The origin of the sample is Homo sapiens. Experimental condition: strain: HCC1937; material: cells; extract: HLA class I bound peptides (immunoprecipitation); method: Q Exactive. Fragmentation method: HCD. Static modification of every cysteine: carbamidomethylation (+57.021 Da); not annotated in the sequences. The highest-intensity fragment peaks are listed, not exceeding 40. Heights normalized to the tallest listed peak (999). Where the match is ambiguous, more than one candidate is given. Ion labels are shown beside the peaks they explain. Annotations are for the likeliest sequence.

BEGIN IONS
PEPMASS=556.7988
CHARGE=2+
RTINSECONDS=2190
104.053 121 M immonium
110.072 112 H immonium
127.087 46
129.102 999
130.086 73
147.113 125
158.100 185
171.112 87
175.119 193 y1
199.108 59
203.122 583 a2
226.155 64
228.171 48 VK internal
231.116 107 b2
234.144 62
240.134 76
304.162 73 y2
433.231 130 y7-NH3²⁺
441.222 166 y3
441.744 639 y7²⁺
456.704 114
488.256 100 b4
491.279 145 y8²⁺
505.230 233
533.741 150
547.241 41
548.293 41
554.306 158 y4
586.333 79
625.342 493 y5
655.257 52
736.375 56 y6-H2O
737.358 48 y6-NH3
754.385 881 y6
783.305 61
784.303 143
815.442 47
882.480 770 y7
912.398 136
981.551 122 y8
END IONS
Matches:
1. MVKEALHER	high
Calculated monoisotopic mass: 1111.5808 Da | Precursor error: +2.0 ppm | Intensity explained: 63% | Backbone bonds with an ion: 8 of 8 | Source protein: Glycerol-3-phosphate dehydrogenase, mitochondrial (GPD2, P43304) | Location: 136-144 | Species: Homo sapiens | Measured neutral mass: 1111.583 Da | Residues whose order the peaks leave open: none